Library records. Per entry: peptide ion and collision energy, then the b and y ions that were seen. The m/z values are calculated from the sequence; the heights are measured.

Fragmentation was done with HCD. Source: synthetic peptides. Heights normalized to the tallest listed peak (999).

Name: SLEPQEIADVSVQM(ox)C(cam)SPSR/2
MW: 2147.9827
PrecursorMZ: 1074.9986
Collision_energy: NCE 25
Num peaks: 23
175.119 20 y1
201.123 18 b2
330.166 18 b3
359.204 97 y3
446.236 50 y4
555.277 12 b5
606.266 44 y5
684.320 77 b6
753.302 74 y6
797.404 127 b7
868.441 58 b8
881.360 171 y7
910.419 999 y16^2
974.941 97 y17^2
980.429 66 y8
983.468 39 b9
1067.461 331 y9
1082.536 114 b10
1166.529 101 y10
1281.556 144 y11
1352.593 258 y12
1465.677 93 y13
1594.720 34 y14

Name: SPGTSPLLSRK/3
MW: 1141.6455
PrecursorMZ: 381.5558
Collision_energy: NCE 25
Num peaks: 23
147.113 19 y1
185.092 183 b2
195.627 7 y3^2
242.114 21 b3
252.169 110 y4^2
303.214 8 y2
308.711 7 y5^2
343.161 83 b4
357.237 411 y6^2
390.246 472 y3
400.753 266 y7^2
430.193 143 b5
451.277 81 y8^2
479.788 999 y9^2
503.330 919 y4
527.246 72 b6
528.314 348 y10^2
616.414 136 y5
640.330 90 b7
713.467 234 y6
800.499 83 y7
901.547 8 y8
958.568 12 y9

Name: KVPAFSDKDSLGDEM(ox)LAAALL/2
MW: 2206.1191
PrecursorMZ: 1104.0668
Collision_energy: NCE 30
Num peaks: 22
132.102 62 y1
228.171 840 b2
245.186 314 y2
316.223 62 y3
396.261 200 b4
543.329 334 b5
630.361 69 b6
680.841 82 b13^2
745.388 306 b7
818.880 495 b15^2
875.422 446 b16^2
910.940 611 b17^2
946.459 790 b18^2
962.486 141 y9
981.977 999 b19^2
988.510 213 b9
990.485 202 y19^2
1038.520 520 b20^2
1075.542 111 b10
1188.626 129 b11
1360.674 156 b13
1489.717 96 b14

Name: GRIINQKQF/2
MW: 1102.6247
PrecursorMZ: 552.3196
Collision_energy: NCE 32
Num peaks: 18
166.086 75 y1
214.130 67 b2
277.674 23 b5^2
294.145 136 y2
327.214 56 b3
341.703 9 b6^2
405.751 49 b7^2
422.240 58 y3
440.298 221 b4
469.780 606 b8^2
550.298 14 y4
554.341 279 b5
664.341 22 y5
682.399 470 b6
777.425 6 y6
810.494 999 b7
890.509 8 y7
938.553 13 b8

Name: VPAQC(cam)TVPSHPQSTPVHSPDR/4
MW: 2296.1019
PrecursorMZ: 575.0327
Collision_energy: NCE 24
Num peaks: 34
175.119 353 y1
197.128 176 b2
268.166 142 b3
306.148 513 y5^2
387.199 369 y3
396.224 75 b4
404.209 112 y7^2
407.539 640 y11^3
474.231 730 y4
514.587 397 y14^3
539.261 232 b10^2
547.609 86 y15^3
581.292 102 y16^3
608.633 465 b17^3
610.805 999 y11^2
611.290 746 y5
634.636 481 y17^3
637.644 403 b18^3
651.817 94 b12^2
657.302 83 b6
677.322 188 y18^3
701.001 260 y19^3
708.337 309 b20^3
733.352 476 y20^3
745.856 286 b14^2
756.371 221 b7
771.376 659 y14^2
794.383 103 b15^2
843.917 626 b16^2
871.434 123 y16^2
940.456 82 b9
951.450 189 y17^2
995.490 78 y9
1077.515 226 b10

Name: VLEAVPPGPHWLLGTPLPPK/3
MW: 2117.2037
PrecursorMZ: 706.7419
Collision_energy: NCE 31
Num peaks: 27
147.113 28 y1
171.113 8 y3^2
213.160 159 b2
244.166 64 y2
341.218 470 y3
342.202 67 b3
413.239 110 b4
512.308 20 b5
551.355 20 y5
706.413 56 b7
706.906 33 y13^2
709.424 19 y7
755.432 68 y14^2
803.959 999 y15^2
822.508 17 y8
853.493 49 y16^2
889.012 33 y17^2
889.504 18 b17^2
935.592 7 y9
953.533 138 y18^2
1010.075 7 y19^2
1121.672 7 y10
1183.626 19 b11
1355.783 10 y12
1412.805 8 y13
1509.858 38 y14
1606.910 17 y15

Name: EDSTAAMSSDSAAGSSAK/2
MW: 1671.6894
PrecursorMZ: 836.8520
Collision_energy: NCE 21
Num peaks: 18
147.113 69 y1
218.150 90 y2
305.182 228 y3
392.214 59 y4
449.235 378 y5
504.194 212 b5
520.273 271 y6
575.231 304 b6
591.310 164 y7
678.342 175 y8
793.303 282 b8
880.401 731 y10
995.362 119 b10
1082.394 73 b11
1098.473 999 y12
1153.431 103 b12
1169.510 316 y13
1224.469 149 b13

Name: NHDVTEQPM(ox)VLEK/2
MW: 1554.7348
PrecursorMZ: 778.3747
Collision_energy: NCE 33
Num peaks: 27
147.113 155 y1
252.109 999 b2
276.155 165 y2
348.651 9 b6^2
367.136 573 b3
389.239 223 y3
412.680 36 b7^2
461.207 76 b8^2
466.204 253 b4
488.308 104 y4
534.724 67 b9^2
567.252 75 b5
584.259 25 b10^2
635.343 18 y5
696.295 117 b6
721.353 92 y12^2
732.396 385 y6
824.353 322 b7
860.455 42 y7
989.497 90 y8
1068.442 49 b9
1090.545 198 y9
1167.510 34 b10
1189.613 105 y10
1280.594 11 b11
1304.640 157 y11
1409.637 11 b12